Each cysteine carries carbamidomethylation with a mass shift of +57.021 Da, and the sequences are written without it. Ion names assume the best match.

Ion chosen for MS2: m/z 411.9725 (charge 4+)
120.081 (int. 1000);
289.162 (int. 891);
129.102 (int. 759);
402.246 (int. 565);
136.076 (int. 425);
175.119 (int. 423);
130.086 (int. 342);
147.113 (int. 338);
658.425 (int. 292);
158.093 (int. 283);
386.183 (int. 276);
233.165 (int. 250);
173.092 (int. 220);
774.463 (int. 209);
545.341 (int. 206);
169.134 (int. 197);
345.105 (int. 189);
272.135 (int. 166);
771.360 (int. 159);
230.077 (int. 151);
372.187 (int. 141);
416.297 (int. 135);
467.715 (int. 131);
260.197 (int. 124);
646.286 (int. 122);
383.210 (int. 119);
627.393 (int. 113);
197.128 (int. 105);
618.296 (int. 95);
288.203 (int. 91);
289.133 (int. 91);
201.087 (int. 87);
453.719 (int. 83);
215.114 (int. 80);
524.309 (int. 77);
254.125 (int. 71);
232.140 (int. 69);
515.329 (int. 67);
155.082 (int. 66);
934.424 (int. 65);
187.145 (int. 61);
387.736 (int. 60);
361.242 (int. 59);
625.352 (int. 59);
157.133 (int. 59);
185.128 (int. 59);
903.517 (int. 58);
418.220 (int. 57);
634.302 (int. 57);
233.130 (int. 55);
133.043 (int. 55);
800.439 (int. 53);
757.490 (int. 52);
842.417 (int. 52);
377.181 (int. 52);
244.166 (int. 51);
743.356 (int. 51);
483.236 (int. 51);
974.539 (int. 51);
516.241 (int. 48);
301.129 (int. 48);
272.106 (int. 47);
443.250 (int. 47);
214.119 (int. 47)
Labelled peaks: [(175.12, "y1"), (232.14, "y2"), (289.16, "y3"), (402.25, "y4"), (515.33, "y5"), (289.13, "b2"), (386.18, "b3"), (634.30, "b5"), (771.36, "b6"), (934.42, "b7"), (467.72, "b7(2+)"), (516.24, "b8(2+)"), (158.09, "y1-NH3"), (215.11, "y2-NH3"), (272.14, "y3-NH3"), (272.11, "b2-NH3"), (377.18, "b6-H2O(2+)"), (169.13, "PV-CO internal"), (197.13, "PV internal"), (301.13, "HY internal"), (483.24, "PFTH internal"), (743.36, "PFTHYP internal"), (120.08, "F immonium"), (133.04, "C(cam) immonium"), (136.08, "Y immonium")]
Sequence: KCPFTHYPVIIGGR
Certainty: 99%
Next best: none
Mods: only the fixed ones; Calculated monoisotopic mass: 1643.8606 Da; Precursor mass error: +0.2 ppm; Matched intensity: 51%; Cleavages seen: 11 of 13; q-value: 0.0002; Protein: Pyruvate ferredoxin/flavodoxin oxidoreductase family protein (TDE_0665, Q73PY0); Position in protein: 358-371; Organism: Treponema denticola

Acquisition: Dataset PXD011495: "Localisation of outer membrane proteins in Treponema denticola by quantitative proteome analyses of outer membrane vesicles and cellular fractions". Source species: Treponema denticola ATCC 35405. Recorded for this sample: strain: ATCC 35405. Enzymatic digestion was performed using trypsin. The experiment used Q Exactive as its mass spectrometer.